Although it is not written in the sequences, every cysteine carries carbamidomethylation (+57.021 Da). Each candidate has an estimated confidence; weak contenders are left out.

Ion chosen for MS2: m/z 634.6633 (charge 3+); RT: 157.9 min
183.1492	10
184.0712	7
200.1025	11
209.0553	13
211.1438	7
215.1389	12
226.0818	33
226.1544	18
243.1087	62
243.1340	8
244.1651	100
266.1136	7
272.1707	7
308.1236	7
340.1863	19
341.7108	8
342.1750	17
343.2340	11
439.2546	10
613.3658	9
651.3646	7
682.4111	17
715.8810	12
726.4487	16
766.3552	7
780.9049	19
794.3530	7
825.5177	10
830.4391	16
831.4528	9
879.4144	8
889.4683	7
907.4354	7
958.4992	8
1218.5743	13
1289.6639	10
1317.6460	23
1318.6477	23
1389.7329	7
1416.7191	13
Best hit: NQVMEGLLQANPIEVPK, carrying a sodium ion in place of a proton (+21.982 Da) at an undetermined site
Reliability: 90%
Other candidates: none in contention
Protein match: Trigger factor (tig, Q9I2U2)
Protein's organism: Pseudomonas aeruginosa
Observed mass: 1900.968 Da
Peak identities: 244.1651 (y2) | 343.2340 (y3) | 682.4111 (y6) | 341.7108 (y6++) | 780.9049 (y14++) | 830.4391 (y15++) | 243.1087 (b2) | 342.1750 (b3) | 794.3530 (b7) | 907.4354 (b8) | 226.1544 (y2-H2O) | 226.0818 (b2-NH3) | 766.3552 (a7) | 183.1492 (internal PI-CO) | 200.1025 (internal QA) | 209.0553 (internal E[+21.9819]G) | 211.1438 (internal PI) | 215.1389 (internal IE-CO) | 243.1340 (internal IE) | 340.1863 (internal PIE) | 439.2546 (internal PIEV)

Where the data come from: Species: Pseudomonas aeruginosa PAO1. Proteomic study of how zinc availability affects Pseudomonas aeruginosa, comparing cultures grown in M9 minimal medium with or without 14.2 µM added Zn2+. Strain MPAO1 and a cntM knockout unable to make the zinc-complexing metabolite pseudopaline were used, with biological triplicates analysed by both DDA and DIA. The sample: material: cells; medium: M9 minimal medium; time: 16 h (mid-log phase). Digested with trypsin. For these measurements the instrument was Q Exactive.